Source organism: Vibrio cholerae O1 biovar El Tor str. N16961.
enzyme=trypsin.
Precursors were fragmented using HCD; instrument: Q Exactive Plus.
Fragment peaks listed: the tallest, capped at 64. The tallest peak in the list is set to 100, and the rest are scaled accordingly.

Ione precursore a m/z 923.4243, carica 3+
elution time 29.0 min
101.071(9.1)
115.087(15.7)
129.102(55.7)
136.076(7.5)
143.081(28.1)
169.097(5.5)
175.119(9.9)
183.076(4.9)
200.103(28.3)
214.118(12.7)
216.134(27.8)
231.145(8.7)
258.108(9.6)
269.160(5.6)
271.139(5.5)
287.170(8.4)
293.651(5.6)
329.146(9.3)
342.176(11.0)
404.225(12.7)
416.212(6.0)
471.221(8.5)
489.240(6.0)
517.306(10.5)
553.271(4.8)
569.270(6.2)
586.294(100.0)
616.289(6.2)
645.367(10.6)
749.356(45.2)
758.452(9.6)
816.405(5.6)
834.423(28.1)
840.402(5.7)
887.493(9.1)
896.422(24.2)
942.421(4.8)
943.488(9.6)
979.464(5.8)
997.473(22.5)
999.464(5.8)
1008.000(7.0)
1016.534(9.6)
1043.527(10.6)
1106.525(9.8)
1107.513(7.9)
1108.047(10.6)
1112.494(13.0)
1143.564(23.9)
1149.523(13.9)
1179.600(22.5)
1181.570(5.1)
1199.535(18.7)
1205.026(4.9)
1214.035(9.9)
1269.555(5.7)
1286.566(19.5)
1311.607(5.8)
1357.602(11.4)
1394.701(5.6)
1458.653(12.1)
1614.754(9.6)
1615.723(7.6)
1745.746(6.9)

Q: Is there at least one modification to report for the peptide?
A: Modifications to report: none.

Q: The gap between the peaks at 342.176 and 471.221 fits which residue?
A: Gap 129.045: glutamate (E), residue mass 129.043.

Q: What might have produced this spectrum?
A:
  AAAQESGATVHMGVTASSDTFYPGQER (very high)

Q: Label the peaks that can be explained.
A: 101.071 immonium Q, 115.087 a2, 136.076 immonium Y, 143.081 b2, 175.119 y1, 200.103 internal AQ, 214.118 b3, 258.108 internal QE, 271.139 internal AAQ, 293.651 y5++, 329.146 internal AQE, 342.176 b4, 471.221 b5, 489.240 y4, 569.270 y5-NH3, 586.294 y5, 749.356 y6, 896.422 y7, 979.464 y8-H2O, 997.473 y8, 1112.494 y9, 1149.523 y22++, 1199.535 y10, 1205.026 y23-H2O++, 1214.035 y23++, 1269.555 y11-NH3, 1286.566 y11, 1357.602 y12, 1458.653 y13, 1614.754 y15